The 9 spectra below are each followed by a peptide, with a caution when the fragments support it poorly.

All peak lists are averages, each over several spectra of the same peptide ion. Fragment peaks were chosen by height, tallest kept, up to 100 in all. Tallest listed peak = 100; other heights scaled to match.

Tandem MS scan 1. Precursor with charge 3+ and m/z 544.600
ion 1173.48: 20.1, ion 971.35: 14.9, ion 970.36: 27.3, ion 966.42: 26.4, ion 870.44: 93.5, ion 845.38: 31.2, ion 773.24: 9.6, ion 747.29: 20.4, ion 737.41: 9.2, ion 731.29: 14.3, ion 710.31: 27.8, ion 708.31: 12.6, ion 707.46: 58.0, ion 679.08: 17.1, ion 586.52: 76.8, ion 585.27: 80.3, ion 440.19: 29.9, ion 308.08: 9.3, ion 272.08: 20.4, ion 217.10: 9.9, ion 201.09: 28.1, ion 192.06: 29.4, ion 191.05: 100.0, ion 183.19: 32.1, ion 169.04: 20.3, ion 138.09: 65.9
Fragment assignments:
217.10: y(4)++
970.36: y(9)
679.08: y(13)++
707.46: y(14)++ +G
201.09: b(2)-H2O
191.05: a(2)
971.35: y(9) isotope
Proposed sequence: FAGALSDAGHIC[+57.0215]VEGK (high, 90%)

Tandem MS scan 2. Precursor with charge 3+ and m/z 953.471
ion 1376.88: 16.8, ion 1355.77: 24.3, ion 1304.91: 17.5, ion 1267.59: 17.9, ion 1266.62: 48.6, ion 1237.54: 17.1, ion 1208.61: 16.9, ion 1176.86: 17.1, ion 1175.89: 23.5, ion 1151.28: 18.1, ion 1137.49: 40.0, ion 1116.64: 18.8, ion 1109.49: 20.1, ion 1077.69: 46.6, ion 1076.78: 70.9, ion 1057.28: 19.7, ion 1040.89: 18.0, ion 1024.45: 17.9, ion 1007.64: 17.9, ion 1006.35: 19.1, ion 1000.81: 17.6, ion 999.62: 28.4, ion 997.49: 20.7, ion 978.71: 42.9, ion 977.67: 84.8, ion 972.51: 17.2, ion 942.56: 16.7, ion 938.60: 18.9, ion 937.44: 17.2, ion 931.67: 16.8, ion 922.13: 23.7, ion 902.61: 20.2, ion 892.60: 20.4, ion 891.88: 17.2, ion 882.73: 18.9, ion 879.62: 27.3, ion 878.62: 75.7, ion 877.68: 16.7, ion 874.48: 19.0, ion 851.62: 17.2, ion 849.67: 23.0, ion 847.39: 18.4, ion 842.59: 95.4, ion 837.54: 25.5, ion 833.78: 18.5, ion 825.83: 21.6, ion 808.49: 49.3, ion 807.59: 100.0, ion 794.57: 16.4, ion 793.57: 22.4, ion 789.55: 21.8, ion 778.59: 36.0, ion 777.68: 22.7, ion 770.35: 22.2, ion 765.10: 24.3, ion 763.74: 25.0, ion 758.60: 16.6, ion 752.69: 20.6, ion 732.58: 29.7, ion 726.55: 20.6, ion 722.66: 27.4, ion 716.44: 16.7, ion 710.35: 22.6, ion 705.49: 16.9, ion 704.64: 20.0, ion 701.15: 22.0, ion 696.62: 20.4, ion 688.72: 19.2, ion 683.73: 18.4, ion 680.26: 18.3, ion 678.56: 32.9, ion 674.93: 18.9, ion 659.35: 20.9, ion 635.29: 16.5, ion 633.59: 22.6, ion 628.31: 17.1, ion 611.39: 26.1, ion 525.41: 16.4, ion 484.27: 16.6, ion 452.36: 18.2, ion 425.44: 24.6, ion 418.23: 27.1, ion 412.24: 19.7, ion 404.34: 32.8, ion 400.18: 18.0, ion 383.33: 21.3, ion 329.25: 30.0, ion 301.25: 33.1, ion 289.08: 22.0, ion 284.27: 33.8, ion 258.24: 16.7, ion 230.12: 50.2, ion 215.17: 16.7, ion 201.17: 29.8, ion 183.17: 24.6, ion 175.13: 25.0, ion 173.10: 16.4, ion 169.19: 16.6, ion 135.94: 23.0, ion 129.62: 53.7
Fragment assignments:
284.27: y(2) +HK
383.33: y(3) +V
611.39: y(5) +LD
807.59: y(7) +PV
404.34: y(7)++
878.62: y(8) +A
977.67: y(9) +V
1076.78: y(10) +V
1175.89: y(11) +V
1304.91: y(12) +E
1151.28: y(20)++
173.10: b(2) +DG
230.12: b(3) +G
329.25: b(4) +V
1024.45: b(11)
1137.49: b(12) +L
1266.62: b(13) +E
842.59: b(16)++ +C[+57.0215]QE
891.88: b(17)++ +V
789.55: y(7)-H2O
412.24: b(5)-H2O
301.25: a(4)
659.35: a(8)
808.49: y(7) isotope
879.62: y(8) isotope
978.71: y(9) isotope
1077.69: y(10) isotope
1176.86: y(11) isotope
1267.59: b(13) isotope
Proposed sequence: DGGVTGAEAHELEC[+57.0215]QEVVVAPVLDVHK (very high, 99%)

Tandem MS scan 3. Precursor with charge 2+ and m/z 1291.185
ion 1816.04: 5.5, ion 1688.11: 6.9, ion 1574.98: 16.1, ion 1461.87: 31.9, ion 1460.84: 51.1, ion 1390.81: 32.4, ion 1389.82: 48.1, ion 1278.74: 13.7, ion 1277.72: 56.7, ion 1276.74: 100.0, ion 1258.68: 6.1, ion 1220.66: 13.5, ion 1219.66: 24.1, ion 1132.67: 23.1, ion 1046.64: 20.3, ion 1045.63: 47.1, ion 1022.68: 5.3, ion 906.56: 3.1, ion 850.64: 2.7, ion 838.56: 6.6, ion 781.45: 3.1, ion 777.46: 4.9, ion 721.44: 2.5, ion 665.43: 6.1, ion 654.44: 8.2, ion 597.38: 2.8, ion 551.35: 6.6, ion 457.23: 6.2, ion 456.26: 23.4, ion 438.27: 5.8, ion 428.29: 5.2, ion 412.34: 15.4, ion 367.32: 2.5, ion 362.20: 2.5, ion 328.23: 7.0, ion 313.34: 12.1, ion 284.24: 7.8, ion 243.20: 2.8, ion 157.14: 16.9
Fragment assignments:
1045.63: y(10)
1132.67: y(11) +S
1219.66: y(12) +S
1276.74: y(13) +G
1389.82: y(14) +L
1460.84: y(15) +A
1816.04: y(18) +ELL
284.24: b(3) +AIV
1258.68: y(13)-H2O
1688.11: b(18)-NH3
313.34: a(4)
412.34: a(5)
157.14: y(1)-H2O or a(2)
1046.64: y(10) isotope
1220.66: y(12) isotope
1277.72: y(13) isotope
1390.81: y(14) isotope
1461.87: y(15) isotope
Proposed sequence: AIVGVPNDELLALGSSPATAASWVSR (high, 90%)

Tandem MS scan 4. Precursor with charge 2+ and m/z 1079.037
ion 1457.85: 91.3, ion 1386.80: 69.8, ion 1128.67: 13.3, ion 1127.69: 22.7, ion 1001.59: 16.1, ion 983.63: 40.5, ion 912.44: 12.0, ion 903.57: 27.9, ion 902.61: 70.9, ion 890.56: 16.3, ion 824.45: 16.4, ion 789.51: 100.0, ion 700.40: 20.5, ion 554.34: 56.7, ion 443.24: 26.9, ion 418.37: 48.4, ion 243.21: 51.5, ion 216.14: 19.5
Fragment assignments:
418.37: y(4)
789.51: y(7) +NEQ
902.61: y(8) +L
1386.80: y(12)
1457.85: y(13) +A
243.21: b(2) +EL
700.40: b(6)
216.14: y(2)-H2O
554.34: b(5)-H2O
1127.69: b(10) or y(10)-NH3
903.57: y(8) isotope
Proposed sequence: ELEEAQAELNQLNEQIASK (high, 90%)

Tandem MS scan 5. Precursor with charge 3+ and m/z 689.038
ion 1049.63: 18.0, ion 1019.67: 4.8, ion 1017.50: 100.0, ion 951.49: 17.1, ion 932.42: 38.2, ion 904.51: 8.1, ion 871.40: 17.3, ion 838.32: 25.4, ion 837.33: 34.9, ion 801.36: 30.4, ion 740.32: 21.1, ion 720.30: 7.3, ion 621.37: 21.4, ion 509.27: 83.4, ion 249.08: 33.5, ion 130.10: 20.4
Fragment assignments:
621.37: y(5)
509.27: y(9)++
837.33: b(7)
1049.63: b(9) +LV
130.10: y(1)-NH3
249.08: b(2)-H2O
932.42: b(8)-H2O
951.49: b(17)-NH3++ or b(17)-H2O++
Proposed sequence: EHQIVETLVPGLKDEVMK (low, 60%)

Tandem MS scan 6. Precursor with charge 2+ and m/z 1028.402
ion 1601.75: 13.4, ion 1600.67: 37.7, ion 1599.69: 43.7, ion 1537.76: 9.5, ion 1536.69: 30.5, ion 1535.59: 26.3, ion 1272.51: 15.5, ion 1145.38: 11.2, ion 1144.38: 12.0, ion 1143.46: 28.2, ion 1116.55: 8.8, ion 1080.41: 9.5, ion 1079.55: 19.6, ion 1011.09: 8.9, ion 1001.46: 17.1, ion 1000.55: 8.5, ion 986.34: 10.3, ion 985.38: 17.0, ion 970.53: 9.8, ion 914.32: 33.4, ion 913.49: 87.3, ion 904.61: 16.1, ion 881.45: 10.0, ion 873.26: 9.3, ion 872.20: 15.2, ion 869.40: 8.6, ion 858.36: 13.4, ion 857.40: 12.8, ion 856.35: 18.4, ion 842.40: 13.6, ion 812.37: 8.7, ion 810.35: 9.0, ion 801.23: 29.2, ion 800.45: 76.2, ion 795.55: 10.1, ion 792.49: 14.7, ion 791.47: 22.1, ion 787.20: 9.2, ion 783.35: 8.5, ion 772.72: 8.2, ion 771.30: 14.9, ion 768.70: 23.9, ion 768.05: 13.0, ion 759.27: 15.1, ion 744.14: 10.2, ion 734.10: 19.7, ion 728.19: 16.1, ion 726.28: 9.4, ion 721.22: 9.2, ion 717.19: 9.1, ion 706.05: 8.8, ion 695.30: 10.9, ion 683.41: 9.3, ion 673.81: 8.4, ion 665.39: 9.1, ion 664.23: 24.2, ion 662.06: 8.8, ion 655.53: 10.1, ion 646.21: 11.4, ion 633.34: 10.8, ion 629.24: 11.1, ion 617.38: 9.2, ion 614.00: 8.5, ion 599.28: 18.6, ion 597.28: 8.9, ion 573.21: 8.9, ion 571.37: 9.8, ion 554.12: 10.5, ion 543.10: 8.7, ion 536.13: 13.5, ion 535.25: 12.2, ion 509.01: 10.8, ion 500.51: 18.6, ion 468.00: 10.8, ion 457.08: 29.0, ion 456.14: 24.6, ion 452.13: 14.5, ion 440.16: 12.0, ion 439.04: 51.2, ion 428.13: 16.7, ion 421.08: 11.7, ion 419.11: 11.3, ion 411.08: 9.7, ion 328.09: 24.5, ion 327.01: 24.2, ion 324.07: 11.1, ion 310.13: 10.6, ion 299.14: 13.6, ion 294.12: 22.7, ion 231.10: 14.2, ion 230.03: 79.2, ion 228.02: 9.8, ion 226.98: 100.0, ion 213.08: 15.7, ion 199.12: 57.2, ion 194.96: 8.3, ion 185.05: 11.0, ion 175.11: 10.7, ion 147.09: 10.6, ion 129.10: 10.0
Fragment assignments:
147.09: y(1) +K
294.12: y(2) +F
452.13: y(4) +GT
599.28: y(5) +M[+15.9949]
728.19: y(6) +E
856.35: y(7) +Q
985.38: y(8) +E
1143.46: y(10) +GT
1272.51: y(11) +E
1599.69: y(14) +PDD
800.45: y(14)++
913.49: y(16)++ +PE
328.09: b(3) +DN[+0.9840]P
457.08: b(4) +E
554.12: b(5) +P
129.10: y(1)-H2O
213.08: b(2)-H2O
310.13: b(3)-H2O
439.04: b(4)-H2O
536.13: b(5)-H2O
857.40: y(7) isotope
986.34: y(8) isotope
1144.38: y(10) isotope
1600.67: y(14) isotope
Proposed sequence: DN[+0.9840]PEPDDEGTEQEM[+15.9949]GTFK (high, 95%)

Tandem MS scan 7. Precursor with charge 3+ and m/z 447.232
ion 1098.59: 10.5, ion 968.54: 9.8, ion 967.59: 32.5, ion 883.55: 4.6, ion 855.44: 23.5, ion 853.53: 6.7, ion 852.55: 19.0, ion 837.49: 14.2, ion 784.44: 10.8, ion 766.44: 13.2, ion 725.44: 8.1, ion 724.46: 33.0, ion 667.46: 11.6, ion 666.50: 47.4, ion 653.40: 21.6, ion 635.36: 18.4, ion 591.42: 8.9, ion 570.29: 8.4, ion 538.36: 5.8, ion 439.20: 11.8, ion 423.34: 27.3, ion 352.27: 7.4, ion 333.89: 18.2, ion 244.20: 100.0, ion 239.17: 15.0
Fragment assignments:
244.20: y(2) +PK
666.50: y(6)
333.89: y(6)++
852.55: y(7) +W
967.59: y(8) +D
1098.59: y(9) +M
667.46: y(6) isotope
853.53: y(7) isotope
968.54: y(8) isotope
Proposed sequence: AAVMDWHTLAPK (high, 90%)

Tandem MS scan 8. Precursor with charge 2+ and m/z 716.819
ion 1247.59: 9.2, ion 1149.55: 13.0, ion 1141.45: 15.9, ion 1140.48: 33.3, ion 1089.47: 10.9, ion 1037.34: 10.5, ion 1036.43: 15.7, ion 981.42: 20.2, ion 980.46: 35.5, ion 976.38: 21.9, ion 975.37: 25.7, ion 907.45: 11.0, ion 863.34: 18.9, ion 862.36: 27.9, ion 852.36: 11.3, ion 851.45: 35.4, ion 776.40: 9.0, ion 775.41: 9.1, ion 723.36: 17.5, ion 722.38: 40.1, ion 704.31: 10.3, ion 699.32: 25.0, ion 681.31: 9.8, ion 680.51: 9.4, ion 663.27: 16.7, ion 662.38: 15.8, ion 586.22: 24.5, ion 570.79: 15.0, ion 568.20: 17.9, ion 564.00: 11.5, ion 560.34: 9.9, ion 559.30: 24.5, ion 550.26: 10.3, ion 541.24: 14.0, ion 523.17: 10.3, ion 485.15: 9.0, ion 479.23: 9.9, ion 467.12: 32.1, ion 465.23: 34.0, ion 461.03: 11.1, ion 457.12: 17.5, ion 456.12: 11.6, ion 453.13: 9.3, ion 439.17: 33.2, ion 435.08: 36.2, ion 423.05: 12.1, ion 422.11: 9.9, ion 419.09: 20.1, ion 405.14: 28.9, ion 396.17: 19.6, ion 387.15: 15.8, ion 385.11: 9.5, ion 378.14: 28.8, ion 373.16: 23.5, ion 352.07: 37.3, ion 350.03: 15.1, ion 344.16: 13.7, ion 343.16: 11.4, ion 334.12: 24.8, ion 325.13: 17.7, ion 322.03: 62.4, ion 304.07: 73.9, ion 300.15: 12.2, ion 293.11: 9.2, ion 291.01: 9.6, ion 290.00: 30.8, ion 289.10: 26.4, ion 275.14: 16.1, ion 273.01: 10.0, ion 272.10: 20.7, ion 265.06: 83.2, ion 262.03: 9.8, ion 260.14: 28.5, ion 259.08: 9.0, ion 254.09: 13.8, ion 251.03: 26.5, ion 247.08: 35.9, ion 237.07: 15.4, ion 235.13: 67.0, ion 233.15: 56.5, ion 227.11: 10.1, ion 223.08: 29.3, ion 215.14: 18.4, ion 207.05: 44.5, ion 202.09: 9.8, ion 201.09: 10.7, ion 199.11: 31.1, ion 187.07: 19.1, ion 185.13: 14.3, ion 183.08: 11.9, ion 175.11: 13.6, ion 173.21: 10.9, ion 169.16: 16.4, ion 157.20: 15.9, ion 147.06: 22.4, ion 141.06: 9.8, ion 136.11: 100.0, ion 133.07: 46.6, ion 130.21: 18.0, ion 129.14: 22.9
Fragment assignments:
147.06: y(1) +K
260.14: y(2) +L
373.16: y(3) +I
559.30: y(5) +GE
722.38: y(6) +Y
851.45: y(7) +E
980.46: y(8) +E
1140.48: y(9) +C[+57.0215]
570.79: y(9)++
293.11: b(2) +EY
453.13: b(3) +C[+57.0215]
275.14: b(2)-H2O
435.08: b(3)-H2O
265.06: a(2)
136.11: imm Y
560.34: y(5) isotope
723.36: y(6) isotope
852.36: y(7) isotope
981.42: y(8) isotope
1141.45: y(9) isotope
Proposed sequence: EYC[+57.0215]EEYGEILK (very high, 99%)

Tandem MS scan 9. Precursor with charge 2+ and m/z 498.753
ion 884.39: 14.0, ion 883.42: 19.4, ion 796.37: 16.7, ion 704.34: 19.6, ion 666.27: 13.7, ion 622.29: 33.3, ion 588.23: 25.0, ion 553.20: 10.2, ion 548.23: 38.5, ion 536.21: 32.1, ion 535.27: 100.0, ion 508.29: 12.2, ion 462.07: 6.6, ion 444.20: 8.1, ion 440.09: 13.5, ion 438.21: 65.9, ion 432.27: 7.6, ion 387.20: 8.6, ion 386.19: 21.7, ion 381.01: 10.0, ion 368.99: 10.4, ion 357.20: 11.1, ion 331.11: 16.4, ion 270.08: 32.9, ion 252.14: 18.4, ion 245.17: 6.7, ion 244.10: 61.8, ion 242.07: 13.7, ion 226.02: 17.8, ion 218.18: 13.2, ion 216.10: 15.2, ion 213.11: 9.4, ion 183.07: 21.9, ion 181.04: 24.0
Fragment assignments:
244.10: y(2) +PK
438.21: y(4) +PP
535.27: y(5) +P
622.29: y(6) +S
796.37: y(8) +SS
883.42: y(9) +S
462.07: b(5)
226.02: y(2)-H2O
183.07: b(2)-H2O
270.08: b(3)-H2O
357.20: b(4)-H2O
444.20: b(5)-H2O
536.21: y(5) isotope
884.39: y(9) isotope
Proposed sequence: [+42.0106]-ASSSSPPPPK (very high, 99%)

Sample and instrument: Origin (species): Zea mays. Fragmented by HCD. Fragment m/z values are accurate only to about 0.5.